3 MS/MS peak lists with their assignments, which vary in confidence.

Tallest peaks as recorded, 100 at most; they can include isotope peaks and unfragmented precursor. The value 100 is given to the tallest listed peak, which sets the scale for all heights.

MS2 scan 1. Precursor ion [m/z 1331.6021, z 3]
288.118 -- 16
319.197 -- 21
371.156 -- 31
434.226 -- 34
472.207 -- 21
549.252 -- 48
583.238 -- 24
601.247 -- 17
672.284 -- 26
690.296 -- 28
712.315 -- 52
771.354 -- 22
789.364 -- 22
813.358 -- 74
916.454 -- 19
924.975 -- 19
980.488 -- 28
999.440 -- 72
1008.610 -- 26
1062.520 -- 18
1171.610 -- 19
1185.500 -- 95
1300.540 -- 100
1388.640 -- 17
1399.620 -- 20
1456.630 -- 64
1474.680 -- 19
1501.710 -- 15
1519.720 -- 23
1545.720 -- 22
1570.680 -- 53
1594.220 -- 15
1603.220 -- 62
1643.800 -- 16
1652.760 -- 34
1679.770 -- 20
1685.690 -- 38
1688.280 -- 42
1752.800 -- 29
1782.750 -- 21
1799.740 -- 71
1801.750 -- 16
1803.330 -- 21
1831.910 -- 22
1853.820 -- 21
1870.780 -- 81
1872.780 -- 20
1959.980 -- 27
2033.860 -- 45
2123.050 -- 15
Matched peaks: none
Call: none found

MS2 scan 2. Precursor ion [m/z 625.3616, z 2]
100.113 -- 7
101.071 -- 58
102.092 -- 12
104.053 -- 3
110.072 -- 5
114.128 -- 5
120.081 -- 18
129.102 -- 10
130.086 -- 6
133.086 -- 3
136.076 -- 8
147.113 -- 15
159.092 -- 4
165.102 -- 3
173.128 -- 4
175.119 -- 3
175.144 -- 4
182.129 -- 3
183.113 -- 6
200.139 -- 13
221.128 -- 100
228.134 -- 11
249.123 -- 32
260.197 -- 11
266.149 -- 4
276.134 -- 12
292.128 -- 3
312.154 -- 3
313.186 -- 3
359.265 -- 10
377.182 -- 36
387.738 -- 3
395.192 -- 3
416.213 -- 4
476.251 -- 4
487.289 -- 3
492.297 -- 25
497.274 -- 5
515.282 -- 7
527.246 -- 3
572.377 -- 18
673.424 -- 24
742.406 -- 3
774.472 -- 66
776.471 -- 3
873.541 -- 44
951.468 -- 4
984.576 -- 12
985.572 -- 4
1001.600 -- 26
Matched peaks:
  147.113 y1
  260.197 y2
  359.265 y3
  572.377 y6
  673.424 y7
  774.472 y8
  387.738 y8++
  873.541 y9
  1001.600 y10
  249.123 b2
  377.182 b3
  476.251 b4
  129.102 y1-H2O
  130.086 y1-NH3
  984.576 y10-NH3
  492.297 y10-H2O++
  221.128 a2
  200.139 int QV-CO
  228.134 int QV
  276.134 int FQ
  313.186 int GGVV
  101.071 imm Q
  120.081 imm F
  985.572 y10-NH3 isotope
Call: TFQVTTGGVVLK [almost certain, 99%]
Monoisotopic mass: 1248.7078 Da
Intensity explained: 83%
Backbone bonds with an ion: 8 of 11
Termini: one end was not made by the enzyme

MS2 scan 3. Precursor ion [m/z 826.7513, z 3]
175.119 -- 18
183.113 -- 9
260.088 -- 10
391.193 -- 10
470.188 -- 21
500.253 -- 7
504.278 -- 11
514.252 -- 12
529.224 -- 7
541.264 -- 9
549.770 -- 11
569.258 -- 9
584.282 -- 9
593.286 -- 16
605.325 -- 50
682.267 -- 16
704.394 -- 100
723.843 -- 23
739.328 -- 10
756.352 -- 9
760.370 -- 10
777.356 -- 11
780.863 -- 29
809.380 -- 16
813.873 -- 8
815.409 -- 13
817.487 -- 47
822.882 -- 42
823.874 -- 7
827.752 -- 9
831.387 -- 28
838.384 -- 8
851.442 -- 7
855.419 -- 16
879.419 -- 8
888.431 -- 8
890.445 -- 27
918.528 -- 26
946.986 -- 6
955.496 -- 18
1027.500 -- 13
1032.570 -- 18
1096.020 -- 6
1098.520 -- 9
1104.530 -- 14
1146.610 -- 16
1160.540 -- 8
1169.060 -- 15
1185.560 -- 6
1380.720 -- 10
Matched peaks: none
Call: not identified

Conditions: The sample was sourced from Mus musculus. Enzyme: trypsin. The spectra were recorded on Q Exactive.